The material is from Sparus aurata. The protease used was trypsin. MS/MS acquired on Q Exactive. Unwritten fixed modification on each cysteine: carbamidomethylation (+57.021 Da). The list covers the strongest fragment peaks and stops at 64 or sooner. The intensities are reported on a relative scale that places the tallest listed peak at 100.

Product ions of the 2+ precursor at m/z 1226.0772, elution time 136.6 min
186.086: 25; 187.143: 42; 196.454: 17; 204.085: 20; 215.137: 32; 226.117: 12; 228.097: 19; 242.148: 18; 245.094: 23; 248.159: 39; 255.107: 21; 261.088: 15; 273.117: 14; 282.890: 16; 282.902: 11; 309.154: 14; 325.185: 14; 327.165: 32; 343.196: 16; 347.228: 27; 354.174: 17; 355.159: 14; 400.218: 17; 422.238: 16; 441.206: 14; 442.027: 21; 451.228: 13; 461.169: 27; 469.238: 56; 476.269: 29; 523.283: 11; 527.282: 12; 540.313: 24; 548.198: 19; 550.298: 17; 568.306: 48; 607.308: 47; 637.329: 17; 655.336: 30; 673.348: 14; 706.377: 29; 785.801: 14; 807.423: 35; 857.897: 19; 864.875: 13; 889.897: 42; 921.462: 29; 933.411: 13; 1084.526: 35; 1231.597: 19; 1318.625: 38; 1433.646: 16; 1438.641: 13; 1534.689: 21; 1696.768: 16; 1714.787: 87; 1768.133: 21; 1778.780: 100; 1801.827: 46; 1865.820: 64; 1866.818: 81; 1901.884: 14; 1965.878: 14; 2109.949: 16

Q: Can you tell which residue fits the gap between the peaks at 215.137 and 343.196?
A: The two peaks differ by 128.059; this matches glutamine (Q), residue mass 128.059.

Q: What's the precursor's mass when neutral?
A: The neutral mass is 2450.140 Da, from (m/z − 1.00728) × 2.

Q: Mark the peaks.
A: y(2) 248.159, y(3) 347.228, y(4) 476.269, y(5) 607.308, y(6) 706.377, y(7) 807.423, y(8) 921.462, y(9) 1084.526, y(10) 1231.597, y(11) 1318.625, y(12) 1433.646, y(13) 1534.689, y(15) 1778.780, y(15)^2 889.897, y(16) 1865.820, y(16)^2 933.411, b(2) 215.137, b(3) 343.196, b(4) 400.218, b(7) 673.348, y(15)-CH4SO 1714.787, y(15)-CH4SO^2 857.897, y(16)-CH4SO 1801.827, b(3)-H2O 325.185, b(5)-H2O 469.238, b(6)-H2O 568.306, b(7)-H2O 655.336, a(2) 187.143, QG internal 186.086, LQ internal 242.148, PM[+15.9949] internal 245.094, QGS-H2O internal 255.107, ME internal 261.088, QGS internal 273.117, PM[+15.9949]TD internal 461.169, PM[+15.9949]TDS internal 548.198, y(16)+i 1866.818

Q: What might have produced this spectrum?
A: TLQGSVSPM[+15.9949]TDSFYNTVMEVTK [99%]

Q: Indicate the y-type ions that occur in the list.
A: y2, y3, y4, y5, y6, y7, y8, y9, y10, y11, y12, y13, y15 and y16.